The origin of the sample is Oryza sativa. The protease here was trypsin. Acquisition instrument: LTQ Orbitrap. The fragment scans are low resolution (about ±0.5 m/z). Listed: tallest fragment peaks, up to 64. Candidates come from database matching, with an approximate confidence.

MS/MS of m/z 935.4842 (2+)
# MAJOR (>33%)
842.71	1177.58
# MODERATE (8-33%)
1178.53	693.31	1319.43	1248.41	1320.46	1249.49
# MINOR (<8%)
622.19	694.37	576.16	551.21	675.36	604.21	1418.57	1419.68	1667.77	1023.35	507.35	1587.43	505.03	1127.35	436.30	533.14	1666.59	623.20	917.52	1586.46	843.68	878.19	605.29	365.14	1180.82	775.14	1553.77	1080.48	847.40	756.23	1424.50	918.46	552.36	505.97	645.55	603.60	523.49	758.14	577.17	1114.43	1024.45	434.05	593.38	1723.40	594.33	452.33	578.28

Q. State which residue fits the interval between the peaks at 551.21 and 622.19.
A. The gap comes to 70.98. The residue that fits is alanine (A), residue mass 71.04.

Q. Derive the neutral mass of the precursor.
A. Subtract 1.00728 from the m/z and multiply the result by 2: 1868.954 Da.

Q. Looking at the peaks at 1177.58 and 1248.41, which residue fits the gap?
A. A residue mass of 71.04, that of alanine (A), matches the observed gap of 70.83.

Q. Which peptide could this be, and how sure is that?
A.
1. DAPPAVAAPGPGLYFEIGK [99%]

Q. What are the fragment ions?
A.
756.23	y6
1023.35	y9
1177.58	y11
1248.41	y12
1319.43	y13
1418.57	y14
842.71	y17²⁺
551.21	b6
622.19	b7
693.31	b8
1114.43	b13
1424.50	b15
1666.59	b17
576.16	y5-NH3
533.14	b6-H2O
604.21	b7-H2O
675.36	b8-H2O
552.36	b6 iso1
577.17	y5-NH3 iso1
605.29	b7-H2O iso1
623.20	b7 iso1
694.37	b8 iso1
1024.45	y9 iso1
1178.53	y11 iso1
1249.49	y12 iso1
1320.46	y13 iso1
1419.68	y14 iso1

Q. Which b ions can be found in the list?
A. b6, b7, b8, b13, b15 and b17.

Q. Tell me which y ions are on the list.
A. y6, y9, y11, y12, y13, y14 and y17.

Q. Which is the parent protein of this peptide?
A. Mitochondrial outer membrane protein porin 4 (VDAC4, Q0JJV1), residues 35 to 53 (shared; other genes: 1).

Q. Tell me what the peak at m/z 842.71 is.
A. The ion at m/z 842.71 is y17²⁺, corresponding to the last 17 residues (PPAVAAPGPGLYFEIGK), charge 2+.